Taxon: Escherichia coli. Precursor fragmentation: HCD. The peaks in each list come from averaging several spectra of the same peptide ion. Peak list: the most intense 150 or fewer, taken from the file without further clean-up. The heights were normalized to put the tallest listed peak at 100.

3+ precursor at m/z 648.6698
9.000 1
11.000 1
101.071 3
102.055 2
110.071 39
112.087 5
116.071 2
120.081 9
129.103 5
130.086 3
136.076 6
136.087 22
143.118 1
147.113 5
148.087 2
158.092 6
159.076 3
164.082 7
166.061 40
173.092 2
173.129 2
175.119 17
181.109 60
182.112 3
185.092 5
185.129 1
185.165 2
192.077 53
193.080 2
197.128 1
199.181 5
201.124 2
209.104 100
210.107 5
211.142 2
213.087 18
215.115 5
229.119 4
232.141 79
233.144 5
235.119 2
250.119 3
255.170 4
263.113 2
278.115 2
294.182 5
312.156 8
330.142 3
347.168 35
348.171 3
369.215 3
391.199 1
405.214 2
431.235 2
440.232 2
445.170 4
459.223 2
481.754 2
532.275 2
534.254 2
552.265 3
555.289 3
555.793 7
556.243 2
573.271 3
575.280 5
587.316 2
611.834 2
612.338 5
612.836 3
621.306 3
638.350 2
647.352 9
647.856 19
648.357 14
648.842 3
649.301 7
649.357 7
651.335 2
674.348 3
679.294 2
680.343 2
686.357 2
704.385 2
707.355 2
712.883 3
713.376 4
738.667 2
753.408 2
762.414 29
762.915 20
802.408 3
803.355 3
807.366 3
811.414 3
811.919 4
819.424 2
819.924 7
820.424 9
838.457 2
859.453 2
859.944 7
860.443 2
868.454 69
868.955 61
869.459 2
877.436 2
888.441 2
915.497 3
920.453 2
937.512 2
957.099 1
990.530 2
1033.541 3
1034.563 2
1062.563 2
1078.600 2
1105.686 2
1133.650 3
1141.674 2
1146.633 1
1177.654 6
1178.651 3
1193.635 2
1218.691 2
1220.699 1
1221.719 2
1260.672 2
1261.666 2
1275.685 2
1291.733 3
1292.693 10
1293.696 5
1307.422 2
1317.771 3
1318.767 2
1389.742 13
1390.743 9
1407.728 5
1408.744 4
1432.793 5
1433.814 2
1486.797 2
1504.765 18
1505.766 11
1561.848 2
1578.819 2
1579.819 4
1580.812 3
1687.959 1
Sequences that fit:
1. AHPDVFNILLQVLDDGR + a sodium ion in place of a proton (+21.982 Da) (site open) (secure)
Protein match: Chaperone protein ClpB (clpB, P63284)
Taxon: Escherichia coli
Assignments: 101.071: immonium Q; 110.071: immonium H; 112.087: immonium R-17; 120.081: immonium F; 158.092: y1-17; 175.119: y1; 181.109: a2; 182.112: a2+i; 201.124: int LD-28; 209.104: b2; 210.107: b2+i; 215.115: y2-17; 229.119: int LD; 232.141: y2; 233.144: y2+i; 235.119: int HP; 330.142: y3-17; 347.168: y3; 348.171: y3+i; 445.170: y4-17; 575.280: y5; 674.348: y6; 802.408: y7; 811.414: y14-17^2; 811.919: y14-17^2+i; 819.924: y14^2; 820.424: y14^2+i; 859.453: y15-18^2; 859.944: y15-17^2; 860.443: y15-17^2+i; 868.454: y15^2; 868.955: y15^2+i; 869.459: y15^2+2i; 915.497: y8; 1579.819: b14-18; 1580.812: b14-18+i